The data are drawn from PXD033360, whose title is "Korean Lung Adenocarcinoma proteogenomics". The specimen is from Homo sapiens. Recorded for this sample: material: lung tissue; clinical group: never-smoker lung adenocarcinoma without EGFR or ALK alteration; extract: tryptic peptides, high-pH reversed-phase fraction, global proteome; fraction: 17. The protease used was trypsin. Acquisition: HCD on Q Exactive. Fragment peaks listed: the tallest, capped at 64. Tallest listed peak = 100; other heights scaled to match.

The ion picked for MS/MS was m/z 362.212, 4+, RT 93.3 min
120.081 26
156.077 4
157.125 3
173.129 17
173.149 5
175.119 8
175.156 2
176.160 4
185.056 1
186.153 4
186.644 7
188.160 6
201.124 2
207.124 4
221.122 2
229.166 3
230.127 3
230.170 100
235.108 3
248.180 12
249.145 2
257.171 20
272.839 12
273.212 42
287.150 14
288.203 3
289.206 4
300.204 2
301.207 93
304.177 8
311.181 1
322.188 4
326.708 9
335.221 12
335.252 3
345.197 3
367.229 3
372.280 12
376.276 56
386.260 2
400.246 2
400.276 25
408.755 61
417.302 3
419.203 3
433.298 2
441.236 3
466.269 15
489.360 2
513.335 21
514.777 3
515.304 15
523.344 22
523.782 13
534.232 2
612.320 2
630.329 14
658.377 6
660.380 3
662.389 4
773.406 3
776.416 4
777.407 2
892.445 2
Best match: [+229.1629]-AVDDFRHK[+229.1629]
Conf.: 0.99
Modifications: a TMT 6/10/11-plex tag on the N-terminus and a TMT 6/10/11-plex tag on K8; Cleavages seen: 7 of 7; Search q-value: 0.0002; Protein: V-type proton ATPase subunit C 1 (ATP6V1C1, P21283); Observed mass: 1444.819 Da; Stretches of unproven order: none
Explained peaks: 376.276 = y1 | 513.335 = y2 | 257.171 = y2++ | 335.221 = y3++ | 408.755 = y4++ | 272.839 = y4+++ | 466.269 = y5++ | 311.181 = y5+++ | 523.782 = y6++ | 301.207 = b1 | 400.276 = b2 | 515.304 = b3 | 630.329 = b4 | 326.708 = y3-NH3++ | 400.246 = y4-NH3++ | 514.777 = y6-H2O++ | 612.320 = b4-H2O | 273.212 = a1 | 372.280 = a2 | 304.177 = internal FR | 419.203 = internal DFR | 441.236 = internal FRH | 534.232 = internal DDFR | 120.081 = F immonium | 230.170 = whole tag